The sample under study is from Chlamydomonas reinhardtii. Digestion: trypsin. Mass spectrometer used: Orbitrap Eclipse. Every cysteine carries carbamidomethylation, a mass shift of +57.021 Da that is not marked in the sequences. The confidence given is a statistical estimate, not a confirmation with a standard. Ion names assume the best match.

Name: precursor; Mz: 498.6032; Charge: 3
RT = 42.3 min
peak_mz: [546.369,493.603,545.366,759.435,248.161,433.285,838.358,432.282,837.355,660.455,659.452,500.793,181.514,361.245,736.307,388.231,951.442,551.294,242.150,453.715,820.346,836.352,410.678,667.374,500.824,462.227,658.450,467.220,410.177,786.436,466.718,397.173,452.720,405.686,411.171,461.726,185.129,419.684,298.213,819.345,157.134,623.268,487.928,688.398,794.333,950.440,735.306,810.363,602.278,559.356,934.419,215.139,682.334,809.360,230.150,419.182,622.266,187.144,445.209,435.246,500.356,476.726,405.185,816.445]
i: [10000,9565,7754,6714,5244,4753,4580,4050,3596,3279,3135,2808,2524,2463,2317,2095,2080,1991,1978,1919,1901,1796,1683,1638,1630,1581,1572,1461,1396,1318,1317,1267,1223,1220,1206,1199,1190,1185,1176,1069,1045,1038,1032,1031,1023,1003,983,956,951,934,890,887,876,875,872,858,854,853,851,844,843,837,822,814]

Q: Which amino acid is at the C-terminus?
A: Lysine (K).

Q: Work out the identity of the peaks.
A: 230.150 is y2-H2O, 248.161 is y2, 361.245 is y3, 432.282 is y4, 545.366 is y5, 658.450 is y6, 735.306 is b6, 836.352 is b7

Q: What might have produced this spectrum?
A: YGREDNTLLAITK
Estimated confidence: 99%

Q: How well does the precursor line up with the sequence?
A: We calculate m/z 498.6035, so the error is -0.5 ppm.

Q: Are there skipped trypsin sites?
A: 1: after R3.